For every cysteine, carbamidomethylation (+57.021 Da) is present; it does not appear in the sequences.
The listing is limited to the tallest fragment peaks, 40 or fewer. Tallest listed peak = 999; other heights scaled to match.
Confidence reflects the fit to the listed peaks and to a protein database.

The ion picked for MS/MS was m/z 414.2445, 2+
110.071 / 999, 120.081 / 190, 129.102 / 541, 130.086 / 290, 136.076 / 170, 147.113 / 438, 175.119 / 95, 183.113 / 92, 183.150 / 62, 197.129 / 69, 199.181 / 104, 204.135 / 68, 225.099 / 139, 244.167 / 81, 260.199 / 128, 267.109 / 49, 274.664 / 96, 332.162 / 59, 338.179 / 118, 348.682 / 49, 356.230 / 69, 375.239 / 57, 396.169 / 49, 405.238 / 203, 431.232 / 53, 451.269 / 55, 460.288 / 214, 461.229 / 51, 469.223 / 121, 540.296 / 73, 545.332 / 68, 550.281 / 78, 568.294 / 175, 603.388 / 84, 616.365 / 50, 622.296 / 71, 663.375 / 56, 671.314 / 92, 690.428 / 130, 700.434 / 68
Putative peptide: HSIMVLK
Probability: 0.99
Alternatives: nothing close
Modifications: none; Molecular formula: C37H66N10O9S; Theoretical neutral mass: 826.4735 Da; Error: +1.1 ppm; Cleavages seen: 6 of 6; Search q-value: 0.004; From protein: Importin-5 (Ipo5, Q8BKC5); Position in protein: 490-496; Species: Mus musculus; Neutral mass: 826.474 Da; Specificity: one end was not made by the enzyme; Stretches of unproven order: none
What each peak is:
110.071 / 999 imm. H, 120.081 / 190 none, 129.102 / 541 y1-H2O, 130.086 / 290 y1-NH3, 136.076 / 170 none, 147.113 / 438 y1, 175.119 / 95 none, 183.113 / 92 none, 183.150 / 62 none, 197.129 / 69 none, 199.181 / 104 none, 204.135 / 68 none, 225.099 / 139 b2, 244.167 / 81 none, 260.199 / 128 y2, 267.109 / 49 none, 274.664 / 96 none, 332.162 / 59 internal SIM, 338.179 / 118 b3, 348.682 / 49 none, 356.230 / 69 none, 375.239 / 57 none, 396.169 / 49 none, 405.238 / 203 parent-H2O^2, 431.232 / 53 internal SIMV, 451.269 / 55 none, 460.288 / 214 none, 461.229 / 51 none, 469.223 / 121 b4, 540.296 / 73 a5, 545.332 / 68 none, 550.281 / 78 b5-H2O, 568.294 / 175 b5, 603.388 / 84 y5, 616.365 / 50 none, 622.296 / 71 none, 663.375 / 56 b6-H2O, 671.314 / 92 none, 690.428 / 130 y6, 700.434 / 68 none

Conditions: The biological material was derived from Mus musculus. Recorded for this sample: material: primary myoblasts; genotype: floxed control (Tnf flox); time: 2 days differentiation; extract: cytoplasmic protein fraction. Digestion of the proteins employed trypsin. Data were collected with HCD fragmentation on Orbitrap Exploris 480.